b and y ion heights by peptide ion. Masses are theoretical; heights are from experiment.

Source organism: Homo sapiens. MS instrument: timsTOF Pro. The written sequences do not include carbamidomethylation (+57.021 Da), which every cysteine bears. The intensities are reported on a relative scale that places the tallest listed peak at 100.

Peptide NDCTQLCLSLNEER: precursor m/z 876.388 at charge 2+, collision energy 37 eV
pic 1362.668 intensité 55.2 (y11)
pic 1205.529 intensité 17.2 (b10)
pic 1133.562 intensité 50.0 (y9)
pic 1020.478 intensité 53.5 (y8)
pic 860.447 intensité 36.2 (y7)
pic 747.363 intensité 100.0 (y6)
pic 732.298 intensité 20.7 (b6)
pic 660.331 intensité 57.8 (y5)
pic 619.214 intensité 88.8 (b5)
pic 547.247 intensité 84.5 (y4)

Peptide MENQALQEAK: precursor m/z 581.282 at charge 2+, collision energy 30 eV
pic 901.474 intensité 49.2 (y8)
pic 787.431 intensité 72.3 (y7)
pic 659.372 intensité 76.9 (y6)
pic 574.229 intensité 47.7 (b5)
pic 475.251 intensité 42.3 (y4)
pic 218.150 intensité 100.0 (y2)

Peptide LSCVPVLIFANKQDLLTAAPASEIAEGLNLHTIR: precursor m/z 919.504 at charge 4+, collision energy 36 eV
pic 989.042 intensité 52.3 (y19^2)
pic 932.500 intensité 44.2 (y18^2)
pic 810.939 intensité 37.6 (y15^2)
pic 753.437 intensité 23.4 (y6)
pic 562.315 intensité 44.2 (y10^2)
pic 389.251 intensité 100.0 (y3)
pic 361.154 intensité 35.5 (b3)

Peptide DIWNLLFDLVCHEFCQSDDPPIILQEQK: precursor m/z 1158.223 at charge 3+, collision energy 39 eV
pic 1472.715 intensité 57.8 (y24^2)
pic 1416.173 intensité 75.8 (y23^2)
pic 1359.630 intensité 50.8 (y22^2)
pic 1358.115 intensité 34.4 (b22^2)
pic 1286.096 intensité 74.2 (y21^2)
pic 1253.046 intensité 39.8 (b20^2)
pic 1204.520 intensité 35.9 (b19^2)
pic 1147.006 intensité 32.8 (b18^2)
pic 1089.493 intensité 52.3 (b17^2)
pic 1065.630 intensité 62.5 (y9)
pic 968.578 intensité 43.0 (y8)
pic 902.477 intensité 36.7 (b7)
pic 835.906 intensité 75.8 (y14^2)
pic 758.441 intensité 65.6 (y6)
pic 755.891 intensité 41.4 (y13^2)
pic 755.409 intensité 60.2 (b6)
pic 645.357 intensité 55.5 (y5)
pic 642.325 intensité 100.0 (b5)
pic 533.319 intensité 61.7 (y9^2)
pic 532.273 intensité 58.6 (y4)
pic 529.241 intensité 19.5 (b4)
pic 415.198 intensité 97.7 (b3)
pic 404.214 intensité 85.2 (y3)

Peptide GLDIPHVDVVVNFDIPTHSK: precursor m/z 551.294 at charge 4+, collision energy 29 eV
pic 1157.595 intensité 24.5 (y10)
pic 1058.526 intensité 25.7 (y9)
pic 946.499 intensité 16.0 (b9)
pic 944.484 intensité 19.5 (y8)
pic 797.415 intensité 14.3 (y7)
pic 682.388 intensité 41.1 (y6)
pic 633.336 intensité 18.4 (b6)
pic 569.304 intensité 100.0 (y5)
pic 529.767 intensité 17.8 (y9^2)
pic 523.287 intensité 48.1 (b10^2)
pic 473.753 intensité 34.1 (b9^2)
pic 472.251 intensité 18.9 (y4)
pic 399.224 intensité 24.2 (b4)
pic 399.211 intensité 21.0 (y7^2)
pic 371.204 intensité 21.3 (y3)
pic 317.171 intensité 38.5 (b6^2)
pic 286.140 intensité 28.0 (b3)
pic 285.156 intensité 35.9 (y5^2)

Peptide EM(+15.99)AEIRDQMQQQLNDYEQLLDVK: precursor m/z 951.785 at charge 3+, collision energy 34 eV
pic 1477.753 intensité 7.4 (y12)
pic 1354.120 intensité 7.4 (b22^2)
pic 1248.535 intensité 36.9 (b10)
pic 1190.531 intensité 83.2 (b19^2)
pic 1133.989 intensité 69.8 (b18^2)
pic 1122.568 intensité 35.6 (y9)
pic 1069.959 intensité 52.3 (b17^2)
pic 1007.541 intensité 57.0 (y8)
pic 996.988 intensité 100.0 (y16^2)
pic 932.959 intensité 16.8 (y15^2)
pic 923.907 intensité 87.9 (b15^2)
pic 844.477 intensité 31.5 (y7)
pic 809.372 intensité 61.8 (b13^2)
pic 803.410 intensité 85.9 (y13^2)
pic 752.830 intensité 95.3 (b12^2)
pic 739.380 intensité 40.9 (y12^2)
pic 715.435 intensité 64.5 (y6)
pic 688.800 intensité 89.3 (b11^2)
pic 587.376 intensité 67.1 (y5)
pic 477.165 intensité 32.2 (b4)
pic 474.292 intensité 57.7 (y4)
pic 361.208 intensité 55.7 (y3)
pic 277.085 intensité 83.2 (b2)

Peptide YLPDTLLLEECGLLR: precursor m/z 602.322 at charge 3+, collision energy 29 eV
pic 1102.593 intensité 32.1 (y9)
pic 1058.577 intensité 31.3 (b9)
pic 989.508 intensité 39.7 (y8)
pic 876.424 intensité 67.2 (y7)
pic 821.448 intensité 85.5 (y14^2)
pic 816.450 intensité 42.7 (b7)
pic 747.382 intensité 76.3 (y6)
pic 703.366 intensité 76.3 (b6)
pic 618.339 intensité 63.4 (y5)
pic 590.282 intensité 55.0 (b5)
pic 458.309 intensité 100.0 (y4)
pic 438.716 intensité 45.0 (y7^2)
pic 374.195 intensité 77.1 (y6^2)
pic 288.203 intensité 55.7 (y2)